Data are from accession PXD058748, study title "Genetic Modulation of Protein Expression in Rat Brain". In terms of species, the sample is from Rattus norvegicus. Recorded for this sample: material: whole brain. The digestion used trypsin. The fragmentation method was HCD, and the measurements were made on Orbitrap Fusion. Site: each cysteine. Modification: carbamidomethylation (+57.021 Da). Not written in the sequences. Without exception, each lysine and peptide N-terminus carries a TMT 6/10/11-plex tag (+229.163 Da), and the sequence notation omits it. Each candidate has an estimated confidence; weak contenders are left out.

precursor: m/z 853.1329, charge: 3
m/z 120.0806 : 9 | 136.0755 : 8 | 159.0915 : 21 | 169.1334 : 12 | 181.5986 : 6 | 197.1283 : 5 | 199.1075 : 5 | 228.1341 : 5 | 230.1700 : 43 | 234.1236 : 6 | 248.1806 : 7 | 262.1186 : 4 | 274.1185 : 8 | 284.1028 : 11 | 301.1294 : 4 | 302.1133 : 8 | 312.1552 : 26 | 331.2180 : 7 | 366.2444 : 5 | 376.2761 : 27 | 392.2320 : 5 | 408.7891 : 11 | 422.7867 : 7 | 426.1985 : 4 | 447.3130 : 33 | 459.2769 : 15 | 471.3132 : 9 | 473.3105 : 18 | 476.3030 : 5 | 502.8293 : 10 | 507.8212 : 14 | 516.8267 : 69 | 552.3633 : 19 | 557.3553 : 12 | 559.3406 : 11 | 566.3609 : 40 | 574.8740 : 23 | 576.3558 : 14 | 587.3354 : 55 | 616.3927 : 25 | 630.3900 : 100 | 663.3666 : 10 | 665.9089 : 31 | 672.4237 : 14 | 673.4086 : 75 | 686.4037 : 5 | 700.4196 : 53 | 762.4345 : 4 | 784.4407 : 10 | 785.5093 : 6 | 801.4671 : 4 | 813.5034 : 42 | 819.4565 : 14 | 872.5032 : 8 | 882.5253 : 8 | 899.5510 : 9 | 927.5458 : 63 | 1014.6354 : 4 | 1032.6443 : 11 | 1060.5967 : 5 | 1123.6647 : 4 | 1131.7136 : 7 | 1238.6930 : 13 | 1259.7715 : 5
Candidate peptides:
1) TQQLLNPVDWNFAQPEAK (high, 99%)
Mods: only the fixed ones; Theoretical neutral mass: 2556.3742 Da; Precursor error: +1.0 ppm; Intensity explained: 55%; Cleavages seen: 14 of 17; Measured neutral mass: 2556.377 Da
Ions assigned:
m/z 120.0806 : 9 [imm. F] | 136.0755 : 8 [?] | 159.0915 : 21 [imm. W] | 169.1334 : 12 [int. PV-CO] | 181.5986 : 6 [?] | 197.1283 : 5 [int. PV] | 199.1075 : 5 [?] | 228.1341 : 5 [int. LN] | 230.1700 : 43 [cleaved tag] | 234.1236 : 6 [int. NF-CO] | 248.1806 : 7 [?] | 262.1186 : 4 [int. NF] | 274.1185 : 8 [int. DW-CO] | 284.1028 : 11 [?] | 301.1294 : 4 [int. WN] | 302.1133 : 8 [int. DW] | 312.1552 : 26 [int. PVD] | 331.2180 : 7 [b1] | 366.2444 : 5 [?] | 376.2761 : 27 [y1] | 392.2320 : 5 [y5-H2O++] | 408.7891 : 11 [?] | 422.7867 : 7 [?] | 426.1985 : 4 [int. NPVD] | 447.3130 : 33 [y2] | 459.2769 : 15 [b2] | 471.3132 : 9 [?] | 473.3105 : 18 [?] | 476.3030 : 5 [?] | 502.8293 : 10 [?] | 507.8212 : 14 [?] | 516.8267 : 69 [?] | 552.3633 : 19 [?] | 557.3553 : 12 [?] | 559.3406 : 11 [a3] | 566.3609 : 40 [?] | 574.8740 : 23 [?] | 576.3558 : 14 [y3] | 587.3354 : 55 [b3] | 616.3927 : 25 [?] | 630.3900 : 100 [?] | 663.3666 : 10 [?] | 665.9089 : 31 [?] | 672.4237 : 14 [a4] | 673.4086 : 75 [y4] | 686.4037 : 5 [?] | 700.4196 : 53 [b4] | 762.4345 : 4 [?] | 784.4407 : 10 [y5-NH3] | 785.5093 : 6 [a5] | 801.4671 : 4 [y5] | 813.5034 : 42 [b5] | 819.4565 : 14 [?] | 872.5032 : 8 [y6] | 882.5253 : 8 [?] | 899.5510 : 9 [a6] | 927.5458 : 63 [b6] | 1014.6354 : 4 [?] | 1032.6443 : 11 [?] | 1060.5967 : 5 [?] | 1123.6647 : 4 [b8] | 1131.7136 : 7 [?] | 1238.6930 : 13 [b9] | 1259.7715 : 5 [?]